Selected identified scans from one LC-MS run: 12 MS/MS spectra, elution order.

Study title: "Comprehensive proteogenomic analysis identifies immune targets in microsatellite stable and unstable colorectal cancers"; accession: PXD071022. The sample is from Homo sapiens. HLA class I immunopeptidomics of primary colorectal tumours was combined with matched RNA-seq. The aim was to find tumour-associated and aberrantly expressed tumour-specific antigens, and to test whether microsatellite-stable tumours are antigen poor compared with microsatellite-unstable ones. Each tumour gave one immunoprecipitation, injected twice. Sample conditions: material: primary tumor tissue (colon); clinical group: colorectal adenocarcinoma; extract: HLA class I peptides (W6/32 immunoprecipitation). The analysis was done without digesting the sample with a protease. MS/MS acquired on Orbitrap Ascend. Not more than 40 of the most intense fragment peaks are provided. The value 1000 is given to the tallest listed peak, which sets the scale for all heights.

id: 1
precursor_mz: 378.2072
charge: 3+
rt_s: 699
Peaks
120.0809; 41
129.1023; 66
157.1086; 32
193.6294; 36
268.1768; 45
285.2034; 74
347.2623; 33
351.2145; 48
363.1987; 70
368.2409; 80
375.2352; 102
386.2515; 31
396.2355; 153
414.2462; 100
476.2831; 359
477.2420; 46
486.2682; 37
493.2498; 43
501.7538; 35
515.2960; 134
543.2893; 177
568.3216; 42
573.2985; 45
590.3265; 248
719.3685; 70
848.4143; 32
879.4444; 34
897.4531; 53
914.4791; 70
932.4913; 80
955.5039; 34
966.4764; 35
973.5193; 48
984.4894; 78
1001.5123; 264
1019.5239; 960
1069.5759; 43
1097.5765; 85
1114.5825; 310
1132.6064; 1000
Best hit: RKEENTRSL
Reliability: 0.99
Formula: C45H81N17O17 | Bond coverage: 7 of 8 | Source protein: Activating signal cointegrator 1 complex subunit 2 (ASCC2, Q9H1I8) | Precursor neutral mass: 1131.600 Da | Residues whose order the peaks leave open: R1-K2
Labelled peaks: 375.24 y3; 476.28 y4; 590.33 y5; 719.37 y6; 848.41 y7; 285.20 b2; 414.25 b3; 543.29 b4; 914.48 b7; 1001.51 b8; 573.30 y5-NH3; 268.18 b2-NH3; 396.24 b3-H2O; 897.45 b7-NH3; 984.49 b8-NH3; 386.25 a3; 515.30 a4; 973.52 a8; 1132.61 parent

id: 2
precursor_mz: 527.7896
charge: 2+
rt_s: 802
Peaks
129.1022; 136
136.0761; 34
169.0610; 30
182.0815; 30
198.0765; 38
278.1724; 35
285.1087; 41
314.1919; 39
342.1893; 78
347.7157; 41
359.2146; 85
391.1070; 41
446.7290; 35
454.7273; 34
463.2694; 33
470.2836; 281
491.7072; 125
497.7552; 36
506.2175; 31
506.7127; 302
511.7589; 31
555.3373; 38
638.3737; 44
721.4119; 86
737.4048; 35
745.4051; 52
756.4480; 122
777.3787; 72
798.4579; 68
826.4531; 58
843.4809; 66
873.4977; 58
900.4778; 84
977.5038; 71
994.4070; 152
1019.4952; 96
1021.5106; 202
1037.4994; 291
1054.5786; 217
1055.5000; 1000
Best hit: KQKATGMKY
Reliability: 0.90
Formula: C46H79N13O13S | Bond coverage: 2 of 8 | Source protein: Phosphatidylinositol 3,4,5-trisphosphate 5-phosphatase 1 (INPP5D, Q92835) | Precursor neutral mass: 1053.565 Da | Residues whose order the peaks leave open: K1-M7
Labelled peaks: 182.08 y1; 745.41 b7; 873.50 b8; 1054.58 parent; 136.08 immonium Y

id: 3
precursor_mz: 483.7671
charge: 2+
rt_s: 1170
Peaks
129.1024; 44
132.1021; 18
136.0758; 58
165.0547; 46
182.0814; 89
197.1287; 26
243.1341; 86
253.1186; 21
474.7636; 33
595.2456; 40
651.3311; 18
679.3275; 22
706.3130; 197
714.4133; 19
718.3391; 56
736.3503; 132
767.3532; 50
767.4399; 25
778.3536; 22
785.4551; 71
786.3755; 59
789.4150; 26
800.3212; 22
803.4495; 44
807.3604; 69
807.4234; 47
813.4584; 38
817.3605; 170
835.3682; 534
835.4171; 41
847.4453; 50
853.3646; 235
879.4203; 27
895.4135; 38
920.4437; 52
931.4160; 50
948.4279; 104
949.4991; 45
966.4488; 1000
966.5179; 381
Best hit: KKLAEGSAY
Reliability: 0.90
Formula: C43H71N11O14 | Bond coverage: 2 of 8 | Source protein: 1-phosphatidylinositol 4,5-bisphosphate phosphodiesterase gamma-1 (PLCG1, P19174) | Precursor neutral mass: 965.520 Da | Residues whose order the peaks leave open: K1-S7
Labelled peaks: 182.08 y1; 253.12 y2; 714.41 b7; 785.46 b8; 767.44 b8-H2O; 474.76 parent-H2O++; 136.08 immonium Y

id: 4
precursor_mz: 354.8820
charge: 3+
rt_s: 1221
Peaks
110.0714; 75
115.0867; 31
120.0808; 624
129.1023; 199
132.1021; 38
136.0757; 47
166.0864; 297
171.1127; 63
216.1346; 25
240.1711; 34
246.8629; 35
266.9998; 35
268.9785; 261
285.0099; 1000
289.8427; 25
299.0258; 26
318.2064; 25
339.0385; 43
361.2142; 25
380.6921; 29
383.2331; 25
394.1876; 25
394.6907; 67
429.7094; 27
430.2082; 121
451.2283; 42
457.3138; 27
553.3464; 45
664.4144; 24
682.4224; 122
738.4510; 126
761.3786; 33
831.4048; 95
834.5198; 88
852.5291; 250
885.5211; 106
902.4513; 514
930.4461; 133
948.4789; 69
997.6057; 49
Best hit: KKISKNPTF
Reliability: 0.90
Formula: C49H83N13O13 | Bond coverage: 3 of 8 | Source protein: Cell growth-regulating nucleolar protein (LYAR, Q9NX58) | Precursor neutral mass: 1061.624 Da | Residues whose order the peaks leave open: I3-S4, K5-T8
Labelled peaks: 166.09 y1; 129.10 b2++; 457.31 b4; 240.17 b2-NH3; 682.42 b6-NH3; 120.08 immonium F

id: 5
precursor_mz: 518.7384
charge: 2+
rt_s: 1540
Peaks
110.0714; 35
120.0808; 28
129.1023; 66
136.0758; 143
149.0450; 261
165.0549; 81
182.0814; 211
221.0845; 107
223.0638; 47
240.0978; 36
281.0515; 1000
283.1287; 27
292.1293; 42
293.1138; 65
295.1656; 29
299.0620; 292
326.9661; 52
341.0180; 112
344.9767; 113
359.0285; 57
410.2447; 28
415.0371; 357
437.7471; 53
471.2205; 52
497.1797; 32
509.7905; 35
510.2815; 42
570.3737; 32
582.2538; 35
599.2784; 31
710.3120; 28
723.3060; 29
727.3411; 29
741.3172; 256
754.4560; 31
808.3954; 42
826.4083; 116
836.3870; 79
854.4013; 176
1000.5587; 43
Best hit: VADNAQQQY
Reliability: 0.90
Formula: C43H65N13O17 | Bond coverage: 4 of 8 | Source protein: ATP-dependent RNA helicase DDX54 (DDX54, Q8TDD1) | Precursor neutral mass: 1035.462 Da | Residues whose order the peaks leave open: V1-A5
Labelled peaks: 182.08 y1; 471.22 b5; 599.28 b6; 727.34 b7; 292.13 y2-H2O; 293.11 y2-NH3; 582.25 b6-NH3; 710.31 b7-NH3; 136.08 immonium Y

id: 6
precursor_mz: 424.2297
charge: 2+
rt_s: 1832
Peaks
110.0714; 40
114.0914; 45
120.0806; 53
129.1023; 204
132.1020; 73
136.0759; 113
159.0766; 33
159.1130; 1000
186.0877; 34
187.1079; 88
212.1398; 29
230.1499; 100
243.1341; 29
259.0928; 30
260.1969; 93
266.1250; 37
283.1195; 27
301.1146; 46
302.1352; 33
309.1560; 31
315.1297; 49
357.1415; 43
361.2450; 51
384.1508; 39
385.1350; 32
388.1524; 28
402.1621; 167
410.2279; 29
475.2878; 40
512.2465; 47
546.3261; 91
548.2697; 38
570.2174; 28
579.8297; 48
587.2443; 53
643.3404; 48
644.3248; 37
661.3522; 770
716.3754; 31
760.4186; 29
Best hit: SVDANTKL
Reliability: 0.99
Formula: C35H62N10O14 | Bond coverage: 7 of 7 | Source protein: Mediator of RNA polymerase II transcription subunit 25 (MED25, Q71SY5) | Precursor neutral mass: 846.445 Da | Residues whose order the peaks leave open: none
Labelled peaks: 132.10 y1; 260.20 y2; 361.25 y3; 475.29 y4; 546.33 y5; 661.35 y6; 760.42 y7; 187.11 b2; 302.14 b3; 114.09 y1-H2O; 643.34 y6-H2O; 644.32 y6-NH3; 159.11 a2; 186.09 int AN; 212.14 int TK-H2O; 230.15 int TK; 301.11 int DAN; 402.16 int DANT

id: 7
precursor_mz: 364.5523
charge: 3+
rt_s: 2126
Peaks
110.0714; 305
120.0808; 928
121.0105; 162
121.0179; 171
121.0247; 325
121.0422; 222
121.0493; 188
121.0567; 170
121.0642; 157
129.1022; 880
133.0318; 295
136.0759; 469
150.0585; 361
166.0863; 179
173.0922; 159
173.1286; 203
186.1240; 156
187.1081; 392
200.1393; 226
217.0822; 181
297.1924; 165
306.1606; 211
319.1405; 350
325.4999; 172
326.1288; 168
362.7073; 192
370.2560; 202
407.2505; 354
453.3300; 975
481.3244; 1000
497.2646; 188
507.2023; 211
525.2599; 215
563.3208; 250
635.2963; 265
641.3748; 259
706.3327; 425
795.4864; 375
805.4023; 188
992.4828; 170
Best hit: RKLMPAKTF
Reliability: 0.90
Formula: C50H86N14O11S | Bond coverage: 2 of 8 | Source protein: NFX1-type zinc finger-containing protein 1 (ZNFX1, Q9P2E3) | Precursor neutral mass: 1090.635 Da | Residues whose order the peaks leave open: R1-M4, P5-T8
Labelled peaks: 166.09 y1; 563.32 y5; 120.08 immonium F
Probable second peptide in the scan: ATDVAKGMHY, charge 3, m/z 364.84; its peaks: 173.09 b2; 319.14 y2; 507.20 y4; 635.30 y5; 706.33 y6; 805.40 y7

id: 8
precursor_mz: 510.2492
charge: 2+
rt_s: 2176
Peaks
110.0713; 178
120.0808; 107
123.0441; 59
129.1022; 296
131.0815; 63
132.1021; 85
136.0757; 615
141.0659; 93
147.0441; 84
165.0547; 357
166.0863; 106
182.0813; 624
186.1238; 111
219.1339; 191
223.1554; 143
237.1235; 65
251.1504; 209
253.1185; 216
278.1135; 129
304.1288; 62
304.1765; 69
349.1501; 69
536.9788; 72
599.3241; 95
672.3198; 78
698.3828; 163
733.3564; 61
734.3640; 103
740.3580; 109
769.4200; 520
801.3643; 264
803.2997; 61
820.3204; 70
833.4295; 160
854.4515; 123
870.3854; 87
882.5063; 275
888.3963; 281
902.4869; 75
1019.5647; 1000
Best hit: KADVEEESL
Reliability: 0.85
Formula: C42H70N10O19 | Bond coverage: 3 of 8 | Source protein: Proliferation marker protein Ki-67 (MKI67, P46013) | Precursor neutral mass: 1018.484 Da | Residues whose order the peaks leave open: K1-E6
Labelled peaks: 132.10 y1; 219.13 y2; 672.32 b6; 801.36 b7; 888.40 b8; 870.39 b8-H2O

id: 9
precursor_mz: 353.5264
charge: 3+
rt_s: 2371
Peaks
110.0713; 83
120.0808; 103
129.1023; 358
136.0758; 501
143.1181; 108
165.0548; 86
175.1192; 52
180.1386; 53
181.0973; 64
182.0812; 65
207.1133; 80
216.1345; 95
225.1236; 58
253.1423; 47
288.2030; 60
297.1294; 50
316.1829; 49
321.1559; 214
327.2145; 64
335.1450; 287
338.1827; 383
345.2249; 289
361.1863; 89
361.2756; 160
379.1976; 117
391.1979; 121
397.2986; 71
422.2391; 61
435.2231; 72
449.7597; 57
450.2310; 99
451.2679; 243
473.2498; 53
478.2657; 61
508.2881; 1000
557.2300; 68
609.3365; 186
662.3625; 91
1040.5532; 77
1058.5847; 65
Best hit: SKYATGIRY
Reliability: 0.99
Formula: C48H75N13O14 | Bond coverage: 7 of 8 | Source protein: A-kinase anchor protein 11 (AKAP11, Q9UKA4) | Precursor neutral mass: 1057.557 Da | Residues whose order the peaks leave open: S1-K2
Labelled peaks: 182.08 y1; 338.18 y2; 451.27 y3; 508.29 y4; 609.34 y5; 216.13 b2; 379.20 b3; 450.23 b4; 321.16 y2-NH3; 662.36 y6-H2O; 361.19 b3-H2O; 181.10 b3-H2O++; 422.24 a4; 327.21 int GIR; 136.08 immonium Y

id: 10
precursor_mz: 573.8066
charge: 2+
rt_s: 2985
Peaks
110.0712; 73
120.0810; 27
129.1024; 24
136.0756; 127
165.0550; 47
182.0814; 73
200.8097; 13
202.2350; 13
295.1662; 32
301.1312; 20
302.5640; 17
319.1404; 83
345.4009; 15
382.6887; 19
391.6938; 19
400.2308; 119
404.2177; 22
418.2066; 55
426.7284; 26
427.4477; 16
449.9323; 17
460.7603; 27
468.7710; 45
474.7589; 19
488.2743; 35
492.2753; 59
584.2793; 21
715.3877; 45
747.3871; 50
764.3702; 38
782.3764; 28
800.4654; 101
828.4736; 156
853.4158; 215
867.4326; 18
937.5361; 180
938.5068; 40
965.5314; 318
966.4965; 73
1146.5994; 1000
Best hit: RKDPAFLHY
Reliability: 0.99
Formula: C54H79N15O13 | Bond coverage: 4 of 8 | Source protein: Pleckstrin-2 (PLEK2, Q9NYT0) | Precursor neutral mass: 1145.599 Da | Residues whose order the peaks leave open: R1-D3, P4-F6
Labelled peaks: 182.08 y1; 319.14 y2; 747.39 y6; 400.23 b3; 715.39 b6; 828.47 b7; 965.53 b8; 301.13 y2-H2O; 474.76 b8-NH3++; 937.54 a8; 1146.60 parent; 110.07 immonium H; 120.08 immonium F; 136.08 immonium Y

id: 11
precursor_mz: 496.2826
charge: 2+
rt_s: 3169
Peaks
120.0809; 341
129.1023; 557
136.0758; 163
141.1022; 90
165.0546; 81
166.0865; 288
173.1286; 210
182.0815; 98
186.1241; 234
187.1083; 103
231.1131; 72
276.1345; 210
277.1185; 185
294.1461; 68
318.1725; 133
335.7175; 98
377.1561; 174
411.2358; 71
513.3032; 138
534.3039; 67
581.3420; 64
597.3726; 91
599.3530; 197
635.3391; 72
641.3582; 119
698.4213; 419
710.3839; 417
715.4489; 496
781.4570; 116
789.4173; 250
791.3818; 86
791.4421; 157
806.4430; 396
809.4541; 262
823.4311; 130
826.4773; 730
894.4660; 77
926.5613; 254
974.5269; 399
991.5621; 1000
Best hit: GKGKLDVQF
Reliability: 0.99
Formula: C45H74N12O13 | Bond coverage: 4 of 8 | Source protein: Filamin-A (FLNA, P21333) | Precursor neutral mass: 990.551 Da | Residues whose order the peaks leave open: G1-K2, G3-D6
Labelled peaks: 166.09 y1; 294.15 y2; 806.44 y7; 186.12 b2; 599.35 b6; 698.42 b7; 826.48 b8; 276.13 y2-H2O; 277.12 y2-NH3; 789.42 y7-NH3; 581.34 b6-H2O; 809.45 b8-NH3; 991.56 parent; 120.08 immonium F

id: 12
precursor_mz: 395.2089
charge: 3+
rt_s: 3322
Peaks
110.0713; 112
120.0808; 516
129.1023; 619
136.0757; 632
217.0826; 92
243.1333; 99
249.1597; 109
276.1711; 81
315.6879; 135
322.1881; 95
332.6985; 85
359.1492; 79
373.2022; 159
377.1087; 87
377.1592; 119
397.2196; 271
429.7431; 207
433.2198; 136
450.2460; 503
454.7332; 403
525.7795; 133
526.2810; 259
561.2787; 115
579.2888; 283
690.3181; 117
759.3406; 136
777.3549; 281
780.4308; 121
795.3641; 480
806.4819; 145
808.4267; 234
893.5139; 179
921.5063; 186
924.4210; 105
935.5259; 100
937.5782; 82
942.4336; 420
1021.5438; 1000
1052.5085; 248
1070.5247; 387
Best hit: IKFSEEQRF
Reliability: 0.99
Formula: C54H82N14O16 | Bond coverage: 6 of 8 | Source protein: X-ray repair cross-complementing protein 5 (XRCC5, P13010) | Precursor neutral mass: 1182.605 Da | Residues whose order the peaks leave open: S4-E5, R8-F9
Labelled peaks: 322.19 y2; 450.25 y3; 579.29 y4; 795.36 y6; 942.43 y7; 1070.52 y8; 433.22 y3-NH3; 561.28 y4-H2O; 690.32 y5-H2O; 777.35 y6-H2O; 924.42 y7-H2O; 1052.51 y8-H2O; 120.08 immonium F